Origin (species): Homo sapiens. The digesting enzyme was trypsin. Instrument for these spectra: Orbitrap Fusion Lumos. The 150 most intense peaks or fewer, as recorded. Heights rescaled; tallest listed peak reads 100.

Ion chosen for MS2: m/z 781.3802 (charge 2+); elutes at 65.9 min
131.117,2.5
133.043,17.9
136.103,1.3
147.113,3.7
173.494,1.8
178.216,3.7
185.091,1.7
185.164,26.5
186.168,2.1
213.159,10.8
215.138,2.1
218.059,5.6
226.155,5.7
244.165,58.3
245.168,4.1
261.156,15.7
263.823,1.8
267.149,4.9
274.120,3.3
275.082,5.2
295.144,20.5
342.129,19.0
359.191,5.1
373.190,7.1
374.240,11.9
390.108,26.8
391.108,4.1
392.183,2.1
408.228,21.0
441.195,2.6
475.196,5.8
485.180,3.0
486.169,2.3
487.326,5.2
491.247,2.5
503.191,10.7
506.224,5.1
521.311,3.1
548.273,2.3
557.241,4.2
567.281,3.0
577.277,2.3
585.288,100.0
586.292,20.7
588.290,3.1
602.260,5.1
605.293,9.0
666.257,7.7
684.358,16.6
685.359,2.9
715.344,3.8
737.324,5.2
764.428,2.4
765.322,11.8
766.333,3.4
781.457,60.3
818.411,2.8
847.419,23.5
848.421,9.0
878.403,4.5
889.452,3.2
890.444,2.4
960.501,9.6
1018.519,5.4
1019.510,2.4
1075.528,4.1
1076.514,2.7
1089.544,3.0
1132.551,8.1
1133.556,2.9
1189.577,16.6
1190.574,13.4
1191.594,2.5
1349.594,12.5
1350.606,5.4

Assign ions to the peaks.
y1 = 147.113; y2 = 244.165; y3 = 359.191; y5 = 585.288; y6 = 684.358; y7 = 847.419; y8 = 960.501; y9 = 1075.528; y10 = 1132.551; y11 = 1189.577; y12 = 1349.594; b2 = 213.159; b3 = 373.190; b6 = 602.260; b7 = 715.344; b8 = 878.403; y2-H2O = 226.155; y5-H2O = 567.281; a2 = 185.164; internal C[+57.0215]G = 218.059; internal LC[+57.0215] = 274.120; internal C[+57.0215]GG = 275.082; internal PED = 342.129; internal C[+57.0215]GGD = 390.108; internal DIY = 392.183; internal VPED = 441.195; internal DIYV = 491.247; immonium C(cam) = 133.043; a2 13C = 186.168; y2 13C = 245.168; internal C[+57.0215]GGD 13C = 391.108; y5 13C = 586.292; y6 13C = 685.359; y7 13C = 848.421; y10 13C = 1133.556; y11 13C = 1190.574; y12 13C = 1350.606

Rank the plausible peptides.
VLC[+57.0215]GGDIYVPEDPK
Est. probability: 99%

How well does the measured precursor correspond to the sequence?
Computed m/z 781.3820, giving -2.3 ppm error.

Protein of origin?
4-trimethylaminobutyraldehyde dehydrogenase (ALDH9A1, P49189), residues 353 to 366.

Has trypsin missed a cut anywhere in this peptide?
The peptide contains none.

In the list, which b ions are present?
b2, b3, b6, b7 and b8.